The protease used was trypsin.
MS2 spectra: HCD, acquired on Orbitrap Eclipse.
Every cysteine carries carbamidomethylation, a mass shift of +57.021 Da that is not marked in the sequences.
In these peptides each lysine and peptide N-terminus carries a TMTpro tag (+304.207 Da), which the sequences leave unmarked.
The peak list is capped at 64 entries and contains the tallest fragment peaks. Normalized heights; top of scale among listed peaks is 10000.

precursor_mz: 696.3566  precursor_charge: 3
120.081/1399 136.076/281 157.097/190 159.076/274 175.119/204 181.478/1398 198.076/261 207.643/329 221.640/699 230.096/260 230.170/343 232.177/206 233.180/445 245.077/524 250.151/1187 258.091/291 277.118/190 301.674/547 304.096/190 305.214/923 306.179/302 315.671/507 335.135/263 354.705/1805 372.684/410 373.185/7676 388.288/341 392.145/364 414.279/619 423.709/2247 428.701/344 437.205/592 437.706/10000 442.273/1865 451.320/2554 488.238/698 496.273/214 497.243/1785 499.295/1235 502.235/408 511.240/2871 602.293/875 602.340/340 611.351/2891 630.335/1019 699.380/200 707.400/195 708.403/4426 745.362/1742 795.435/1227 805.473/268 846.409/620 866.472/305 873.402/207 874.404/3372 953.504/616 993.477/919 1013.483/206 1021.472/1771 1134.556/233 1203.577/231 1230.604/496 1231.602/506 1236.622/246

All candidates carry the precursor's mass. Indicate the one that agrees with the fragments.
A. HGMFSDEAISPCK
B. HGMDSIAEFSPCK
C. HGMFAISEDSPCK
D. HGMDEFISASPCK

Selected: D, HGMDEFISASPCK. The b and y ion matches total 12 for A, 14 for B, 12 for C and 21 for D.

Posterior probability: 99%
Peak labels: 451.320 y1 | 611.351 y2 | 306.179 y2++ | 708.403 y3 | 354.705 y3++ | 795.435 y4 | 866.472 y5 | 953.504 y6 | 442.273 b1 | 221.640 b1++ | 499.295 b2 | 250.151 b2++ | 630.335 b3 | 315.671 b3++ | 745.362 b4 | 373.185 b4++ | 874.404 b5 | 437.706 b5++ | 1021.472 b6 | 511.240 b6++ | 1134.556 b7 | 428.701 b5-H2O++ | 502.235 b6-H2O++ | 1203.577 b8-H2O | 602.293 b8-H2O++ | 414.279 a1 | 602.340 a3 | 846.409 a5 | 993.477 a6 | 159.076 internal SA | 230.096 internal PC-CO | 245.077 internal DE | 258.091 internal PC | 277.118 internal EF | 304.096 internal GMD | 392.145 internal DEF | 120.081 imm. F | 305.214 tag ion